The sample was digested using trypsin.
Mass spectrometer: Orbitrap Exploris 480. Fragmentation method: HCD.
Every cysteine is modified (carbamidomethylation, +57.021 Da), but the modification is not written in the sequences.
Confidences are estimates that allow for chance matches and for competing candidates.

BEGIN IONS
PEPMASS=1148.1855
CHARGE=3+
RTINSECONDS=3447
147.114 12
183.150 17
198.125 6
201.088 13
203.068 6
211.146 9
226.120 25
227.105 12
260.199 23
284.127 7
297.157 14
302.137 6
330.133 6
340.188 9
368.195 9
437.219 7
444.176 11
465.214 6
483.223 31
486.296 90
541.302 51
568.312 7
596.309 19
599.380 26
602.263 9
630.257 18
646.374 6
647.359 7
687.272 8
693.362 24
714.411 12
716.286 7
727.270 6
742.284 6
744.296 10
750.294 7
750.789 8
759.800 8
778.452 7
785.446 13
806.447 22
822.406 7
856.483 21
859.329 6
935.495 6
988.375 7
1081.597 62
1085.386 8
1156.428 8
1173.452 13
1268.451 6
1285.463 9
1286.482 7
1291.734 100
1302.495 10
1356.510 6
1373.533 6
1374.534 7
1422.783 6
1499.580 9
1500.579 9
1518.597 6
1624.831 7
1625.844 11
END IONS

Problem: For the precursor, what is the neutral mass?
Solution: 3441.535 Da, from (m/z − 1.00728) × 3.

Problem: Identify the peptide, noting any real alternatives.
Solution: AEENWNDENAEAGSMAVDSMPLPQAADIPEIK
Estimated confidence: high, 99%

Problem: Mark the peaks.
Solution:
m/z 1291.734: y12
m/z 486.296: y4
m/z 1081.597: y10
m/z 541.302: y10^2
m/z 483.223: int. PQAAD
m/z 599.380: y5
m/z 226.120: int. PQ
m/z 260.199: y2
m/z 856.483: y8
m/z 596.309: int. PQAADI
m/z 630.257: b5
m/z 183.150: int. PL-CO
m/z 297.157: int. PQA
m/z 785.446: y7
m/z 201.088: b2
m/z 1173.452: b10
m/z 147.114: y1
m/z 227.105: int. PE
m/z 714.411: y6
m/z 444.176: b4
m/z 1625.844: y15 isotope
m/z 744.296: b6
m/z 1302.495: b11
m/z 368.195: int. PQAA
m/z 1500.579: b14-H2O isotope
m/z 1285.463: b11-NH3
m/z 1499.580: b14-H2O
m/z 602.263: a5
m/z 340.188: int. IPE
m/z 211.146: int. PL
m/z 1085.386: b9-NH3
m/z 1156.428: b10-NH3
m/z 988.375: b8
m/z 1624.831: y15
m/z 1374.534: b12 isotope
m/z 859.329: b7
m/z 1356.510: b12-NH3
m/z 1373.533: b12
m/z 330.133: b3
m/z 727.270: b6-NH3
m/z 1422.783: y13
m/z 646.374: y12^2
m/z 203.068: int. DS
m/z 198.125: int. PQ-CO
m/z 302.137: a3

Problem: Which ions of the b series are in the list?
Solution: b2, b3, b4, b5, b6, b7, b8, b10, b11 and b12.

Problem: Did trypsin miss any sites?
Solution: None present.